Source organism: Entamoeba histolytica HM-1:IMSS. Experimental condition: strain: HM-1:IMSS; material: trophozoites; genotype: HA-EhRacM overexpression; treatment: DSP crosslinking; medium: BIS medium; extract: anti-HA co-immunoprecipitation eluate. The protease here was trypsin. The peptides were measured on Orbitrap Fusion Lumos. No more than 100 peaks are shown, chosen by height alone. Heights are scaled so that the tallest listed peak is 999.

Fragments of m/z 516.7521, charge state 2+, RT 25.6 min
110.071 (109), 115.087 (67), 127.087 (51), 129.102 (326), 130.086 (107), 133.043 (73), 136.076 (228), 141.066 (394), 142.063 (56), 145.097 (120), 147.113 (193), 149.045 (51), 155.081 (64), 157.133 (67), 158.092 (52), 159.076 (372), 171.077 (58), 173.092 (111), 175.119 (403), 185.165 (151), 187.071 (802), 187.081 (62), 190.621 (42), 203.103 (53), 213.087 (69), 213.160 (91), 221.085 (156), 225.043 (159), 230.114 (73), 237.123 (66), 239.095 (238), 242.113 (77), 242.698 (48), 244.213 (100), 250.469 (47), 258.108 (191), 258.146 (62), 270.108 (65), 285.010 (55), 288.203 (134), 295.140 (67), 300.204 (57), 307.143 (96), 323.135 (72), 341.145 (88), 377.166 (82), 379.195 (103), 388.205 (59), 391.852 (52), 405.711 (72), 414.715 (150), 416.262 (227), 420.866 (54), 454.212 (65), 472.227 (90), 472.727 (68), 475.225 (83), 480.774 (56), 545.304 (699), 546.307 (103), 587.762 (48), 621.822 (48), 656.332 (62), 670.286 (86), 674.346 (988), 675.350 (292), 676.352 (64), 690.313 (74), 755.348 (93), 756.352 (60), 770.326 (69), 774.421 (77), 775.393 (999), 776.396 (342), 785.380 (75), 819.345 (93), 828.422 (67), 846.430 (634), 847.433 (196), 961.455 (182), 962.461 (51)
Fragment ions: 175.12 (y1) | 288.20 (y2) | 416.26 (y3) | 545.30 (y4) | 674.35 (y5) | 775.39 (y6) | 846.43 (y7) | 961.46 (y8) | 187.07 (b2) | 258.11 (b3) | 158.09 (y1-NH3) | 656.33 (y5-H2O) | 379.20 (y6-H2O(2+)) | 828.42 (y7-H2O) | 414.72 (y7-H2O(2+)) | 472.23 (y8-H2O(2+)) | 341.15 (b4-H2O) | 159.08 (a2) | 230.11 (a3) | 145.10 (int AT-CO) | 155.08 (int AT-H2O) | 173.09 (int AT) | 472.73 (y8-H2O(2+) iso1) | 546.31 (y4 iso1) | 675.35 (y5 iso1) | 676.35 (y5 iso2) | 776.40 (y6 iso1) | 847.43 (y7 iso1) | 962.46 (y8 iso1)
Ranking:
1) ADATEEQIR 0.99
Modified residues: none; Elemental formula: C41H69N13O18; Calculated mass: 1031.4884 Da; Precursor error: +1.3 ppm; Explained intensity: 61%; Backbone bonds with an ion: 8 of 8; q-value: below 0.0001; Source protein: deoxyribose-phosphate aldolase (EHI_121800, C4M5C6); Location: 17-25; Measured neutral mass: 1031.490 Da